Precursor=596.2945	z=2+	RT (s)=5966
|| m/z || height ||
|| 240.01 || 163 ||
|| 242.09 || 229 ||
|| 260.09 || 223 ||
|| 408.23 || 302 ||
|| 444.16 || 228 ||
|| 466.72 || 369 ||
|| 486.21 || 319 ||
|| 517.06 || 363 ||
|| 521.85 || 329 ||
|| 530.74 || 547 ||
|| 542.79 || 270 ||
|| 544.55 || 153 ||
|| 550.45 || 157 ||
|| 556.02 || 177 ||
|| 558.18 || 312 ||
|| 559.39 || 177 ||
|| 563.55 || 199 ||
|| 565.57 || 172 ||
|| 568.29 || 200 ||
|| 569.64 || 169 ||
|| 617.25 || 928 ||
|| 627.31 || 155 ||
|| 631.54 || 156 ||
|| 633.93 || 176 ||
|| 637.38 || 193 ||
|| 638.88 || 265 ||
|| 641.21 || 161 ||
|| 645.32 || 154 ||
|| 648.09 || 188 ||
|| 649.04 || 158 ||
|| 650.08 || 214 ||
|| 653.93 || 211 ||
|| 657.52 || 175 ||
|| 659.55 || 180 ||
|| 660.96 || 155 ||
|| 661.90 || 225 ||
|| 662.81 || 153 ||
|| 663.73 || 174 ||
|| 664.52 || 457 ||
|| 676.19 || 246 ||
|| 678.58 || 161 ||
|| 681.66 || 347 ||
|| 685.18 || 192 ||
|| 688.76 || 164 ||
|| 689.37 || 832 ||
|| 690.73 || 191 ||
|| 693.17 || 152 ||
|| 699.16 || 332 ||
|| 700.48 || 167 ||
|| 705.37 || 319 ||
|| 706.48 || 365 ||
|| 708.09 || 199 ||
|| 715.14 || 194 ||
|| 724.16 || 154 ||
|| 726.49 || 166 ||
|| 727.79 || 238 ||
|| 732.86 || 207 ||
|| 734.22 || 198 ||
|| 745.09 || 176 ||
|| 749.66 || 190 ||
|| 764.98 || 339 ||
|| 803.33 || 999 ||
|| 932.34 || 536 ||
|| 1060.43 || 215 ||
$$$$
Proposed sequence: DRLTMWEQL - 99%
PTMs: none; Calculated mass: 1190.5754 Da; Precursor mass error: -0.8 ppm; Backbone bonds with an ion: 5 of 8; Source protein: Uncharacterized protein C119.09c (SPBC119.09c, O42901); Taxon: Schizosaccharomyces pombe; Measured neutral mass: 1190.574 Da
Peak annotations: 803.33 -> b6, 617.25 -> b5, 530.74 -> b8^2+, 932.34 -> b7, 466.72 -> b7^2+, 486.21 -> b4, 242.09 -> y2-H2O, 260.09 -> y2, 1060.43 -> b8

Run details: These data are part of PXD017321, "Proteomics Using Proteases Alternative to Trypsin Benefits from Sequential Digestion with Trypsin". The sample is from Schizosaccharomyces pombe OY26. Recorded for this sample: strain: oy26; material: whole cell lysate; extract: in-gel digest with AspN. The peptides come from proteins digested with Asp-N. Instrument = LTQ Orbitrap Elite; fragmentation = CID. Fragment tolerance: 0.5 m/z.